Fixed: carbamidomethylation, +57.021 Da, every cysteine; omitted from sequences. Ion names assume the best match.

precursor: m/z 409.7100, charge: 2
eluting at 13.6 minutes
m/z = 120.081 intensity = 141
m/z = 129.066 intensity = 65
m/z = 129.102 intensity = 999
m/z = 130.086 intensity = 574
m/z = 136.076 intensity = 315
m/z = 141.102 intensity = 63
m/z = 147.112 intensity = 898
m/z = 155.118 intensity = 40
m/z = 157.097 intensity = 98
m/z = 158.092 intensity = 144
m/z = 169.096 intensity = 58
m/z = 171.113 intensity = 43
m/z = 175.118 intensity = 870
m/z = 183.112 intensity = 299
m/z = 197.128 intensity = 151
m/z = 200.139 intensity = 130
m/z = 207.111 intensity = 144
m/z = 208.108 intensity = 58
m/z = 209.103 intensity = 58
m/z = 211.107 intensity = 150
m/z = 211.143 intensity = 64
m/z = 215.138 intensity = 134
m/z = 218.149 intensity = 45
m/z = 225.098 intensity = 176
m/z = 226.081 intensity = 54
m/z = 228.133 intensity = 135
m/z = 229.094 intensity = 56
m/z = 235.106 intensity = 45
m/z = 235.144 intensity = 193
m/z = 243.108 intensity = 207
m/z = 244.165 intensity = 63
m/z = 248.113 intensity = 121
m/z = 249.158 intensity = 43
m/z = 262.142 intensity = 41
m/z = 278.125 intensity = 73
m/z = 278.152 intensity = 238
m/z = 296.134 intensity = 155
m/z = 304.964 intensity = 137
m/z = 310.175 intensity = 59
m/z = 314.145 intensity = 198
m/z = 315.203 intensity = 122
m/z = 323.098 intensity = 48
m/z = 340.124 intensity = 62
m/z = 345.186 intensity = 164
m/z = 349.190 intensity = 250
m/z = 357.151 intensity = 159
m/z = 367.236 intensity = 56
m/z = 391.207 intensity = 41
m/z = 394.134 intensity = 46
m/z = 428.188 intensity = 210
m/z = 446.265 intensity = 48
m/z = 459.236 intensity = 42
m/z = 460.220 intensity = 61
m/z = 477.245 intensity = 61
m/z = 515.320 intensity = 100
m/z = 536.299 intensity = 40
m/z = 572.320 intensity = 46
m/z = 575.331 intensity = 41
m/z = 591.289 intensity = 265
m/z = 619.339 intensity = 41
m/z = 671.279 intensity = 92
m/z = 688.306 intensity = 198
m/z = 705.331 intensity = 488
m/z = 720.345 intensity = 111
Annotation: y(1)-H2O = 129.102; y(1) = 147.112; y(1)-NH3 = 130.086; y(6) = 705.331; y(5) = 591.289; y(3) = 349.190; y(2) = 278.152; int. NNQA = 428.188; int. NQA = 314.145; y(6)-NH3 = 688.306; int. NNQ = 357.151; b(2)-NH3 = 211.107; b(2) = 228.133; a(2) = 200.139; y(4) = 477.245; y(4)-NH3 = 460.220; y(4)-H2O = 459.236
Candidate: LNNQAMK
Probability correct: 99%
Runners-up: none
Elemental formula: C33H59N11O11S
Matched intensity: 49%
Bond coverage: 6 of 6
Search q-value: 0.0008
Protein match: Optineurin (Optn, Q8K3K8)
Species: Mus musculus
Precursor neutral mass: 817.405 Da

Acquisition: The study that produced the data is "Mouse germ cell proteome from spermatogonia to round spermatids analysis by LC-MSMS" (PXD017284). The specimen is from Mus musculus. Cleaved with trypsin. Data were collected with HCD fragmentation on Q Exactive HF.